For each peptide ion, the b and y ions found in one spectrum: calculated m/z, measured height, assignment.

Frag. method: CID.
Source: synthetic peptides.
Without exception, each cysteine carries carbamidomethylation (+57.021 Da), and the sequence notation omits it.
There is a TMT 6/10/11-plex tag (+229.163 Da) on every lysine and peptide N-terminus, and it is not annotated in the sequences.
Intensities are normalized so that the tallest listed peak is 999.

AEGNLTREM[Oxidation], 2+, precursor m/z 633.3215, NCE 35
- 430.25 (20) (b(2))
- 486.28 (20) (b(7)^2)
- 550.80 (40) (b(8)^2)
- 552.24 (10) (y(4))
- 601.31 (999) (b(4))
- 836.39 (20) (y(7))

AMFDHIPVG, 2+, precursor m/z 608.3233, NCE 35
- 272.16 (480) (y(3))
- 385.24 (30) (y(4))
- 416.20 (290) (b(5)^2)
- 472.75 (140) (b(6)^2)
- 521.27 (80) (b(7)^2)
- 522.30 (70) (y(5))
- 570.81 (110) (b(8)^2)
- 694.34 (70) (b(4))
- 831.40 (110) (b(5))
- 944.49 (999) (b(6))

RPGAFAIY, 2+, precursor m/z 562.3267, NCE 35
- 182.08 (30) (y(1))
- 295.17 (60) (y(2))
- 306.19 (20) (b(4)^2)
- 366.20 (50) (y(3))
- 379.73 (90) (b(5)^2)
- 386.27 (100) (b(1))
- 415.25 (629) (b(6)^2)
- 471.79 (999) (b(7)^2)
- 483.32 (50) (b(2))
- 513.27 (10) (y(4))
- 540.35 (110) (b(3))
- 611.38 (20) (b(4))
- 738.38 (70) (y(7))
- 758.45 (50) (b(5))
- 829.49 (360) (b(6))
- 942.57 (120) (b(7))

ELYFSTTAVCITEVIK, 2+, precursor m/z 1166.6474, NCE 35
- 376.28 (624) (y(1))
- 635.36 (375) (b(3))
- 717.47 (250) (y(4))
- 782.43 (500) (b(4))
- 818.52 (375) (y(5))
- 931.60 (749) (y(6))
- 970.51 (250) (b(6))
- 1071.56 (250) (b(7))
- 1091.63 (999) (y(7))
- 1142.59 (500) (b(8))
- 1190.70 (250) (y(8))
- 1241.66 (624) (b(9))
- 1261.74 (624) (y(9))
- 1362.79 (125) (y(10))
- 1401.69 (375) (b(10))
- 1463.83 (250) (y(11))
- 1550.87 (375) (y(12))
- 1615.82 (125) (b(12))
- 1697.93 (375) (y(13))
- 1744.87 (250) (b(13))
- 1861.00 (125) (y(14))
- 1957.02 (500) (b(15))
- 1974.08 (250) (y(15))

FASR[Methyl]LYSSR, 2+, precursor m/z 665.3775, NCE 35
- 262.15 (50) (y(2))
- 313.17 (20) (y(5)^2)
- 349.18 (170) (y(3))
- 353.22 (130) (b(4)^2)
- 377.24 (310) (b(1))
- 398.23 (40) (y(6)^2)
- 409.76 (110) (b(5)^2)
- 441.74 (60) (y(7)^2)
- 448.28 (220) (b(2))
- 477.26 (190) (y(8)^2)
- 491.29 (130) (b(6)^2)
- 512.25 (170) (y(4))
- 535.31 (450) (b(3))
- 578.32 (999) (b(8)^2)
- 625.33 (500) (y(5))
- 705.42 (200) (b(4))
- 795.45 (50) (y(6))
- 818.51 (150) (b(5))
- 882.48 (50) (y(7))
- 953.52 (140) (y(8))
- 981.57 (150) (b(6))
- 1068.60 (130) (b(7))
- 1155.64 (729) (b(8))

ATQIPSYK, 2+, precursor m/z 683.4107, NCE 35
- 301.21 (71) (b(1))
- 376.28 (252) (y(1))
- 402.26 (71) (b(2))
- 530.31 (454) (b(3))
- 533.31 (10) (y(7)^2)
- 539.34 (81) (y(2))
- 626.37 (61) (y(3))
- 643.40 (535) (b(4))
- 723.42 (999) (y(4))
- 827.48 (30) (b(6))
- 836.51 (141) (y(5))
- 964.57 (40) (y(6))
- 990.55 (50) (b(7))
- 1065.61 (91) (y(7))

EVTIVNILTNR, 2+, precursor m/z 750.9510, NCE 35
- 289.16 (30) (y(2))
- 359.21 (819) (b(1))
- 390.21 (90) (y(3))
- 458.28 (470) (b(2))
- 503.29 (150) (y(4))
- 559.33 (519) (b(3))
- 616.38 (130) (y(5))
- 672.41 (659) (b(4))
- 730.42 (400) (y(6))
- 771.48 (519) (b(5))
- 829.49 (609) (y(7))
- 885.52 (739) (b(6))
- 942.57 (380) (y(8))
- 998.61 (549) (b(7))
- 1043.62 (999) (y(9))
- 1111.69 (320) (b(8))
- 1142.69 (839) (y(10))
- 1212.74 (80) (b(9))
- 1326.78 (140) (b(10))

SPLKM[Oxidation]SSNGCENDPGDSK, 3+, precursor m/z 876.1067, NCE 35
- 317.20 (18) (b(1))
- 463.31 (236) (y(2))
- 527.34 (18) (b(3))
- 578.33 (18) (y(3))
- 660.37 (18) (b(8)^2)
- 732.41 (818) (y(5))
- 768.90 (18) (b(10)^2)
- 833.42 (36) (b(11)^2)
- 847.44 (18) (y(6))
- 890.44 (36) (b(12)^2)
- 947.96 (999) (b(13)^2)
- 961.48 (18) (y(7))
- 1050.49 (164) (y(15)^2)
- 1082.51 (254) (b(16)^2)
- 1155.56 (54) (y(17)^2)

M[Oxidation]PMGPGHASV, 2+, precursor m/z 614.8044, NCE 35
- 377.21 (80) (b(1))
- 378.18 (10) (y(8)^2)
- 413.21 (30) (y(4))
- 470.24 (20) (y(5))
- 477.23 (859) (b(7)^2)
- 512.75 (999) (b(8)^2)
- 556.26 (440) (b(9)^2)
- 567.29 (90) (y(6))
- 605.30 (420) (b(3))
- 624.31 (50) (y(7))
- 662.32 (100) (b(4))
- 816.39 (80) (b(6))
- 852.40 (80) (y(9))
- 953.45 (30) (b(7))